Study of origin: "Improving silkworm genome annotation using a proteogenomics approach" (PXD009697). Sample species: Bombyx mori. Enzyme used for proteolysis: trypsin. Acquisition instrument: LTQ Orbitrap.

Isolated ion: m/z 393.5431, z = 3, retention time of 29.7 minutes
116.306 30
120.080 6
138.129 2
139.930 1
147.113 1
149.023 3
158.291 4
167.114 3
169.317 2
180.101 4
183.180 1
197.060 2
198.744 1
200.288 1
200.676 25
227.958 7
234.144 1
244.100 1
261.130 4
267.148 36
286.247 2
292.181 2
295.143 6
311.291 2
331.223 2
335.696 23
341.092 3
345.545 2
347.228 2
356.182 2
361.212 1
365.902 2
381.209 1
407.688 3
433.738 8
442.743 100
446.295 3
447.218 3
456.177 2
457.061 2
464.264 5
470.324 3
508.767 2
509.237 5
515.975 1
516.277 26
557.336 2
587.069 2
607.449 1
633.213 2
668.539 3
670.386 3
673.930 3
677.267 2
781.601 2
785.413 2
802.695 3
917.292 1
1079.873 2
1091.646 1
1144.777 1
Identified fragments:
120.08	immonium F
147.11	y1
234.14	y2
267.15	a2
292.18	y5++
295.14	b2
335.70	y6++
347.23	y3
433.74	y8-H2O++
442.74	y8++
446.30	y4
509.24	b4
516.28	y9++
670.39	y6
785.41	y7
ID: FFVDSHVISK
Probability correct: 99%
Mods: none
Elemental formula: C56H83N13O15
Mass error: -4.8 ppm
Backbone bonds with an ion: 9 of 9
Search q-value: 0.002
Neutral mass: 1177.607 Da
Specificity: one end was not made by the enzyme
Order not shown by the fragments: none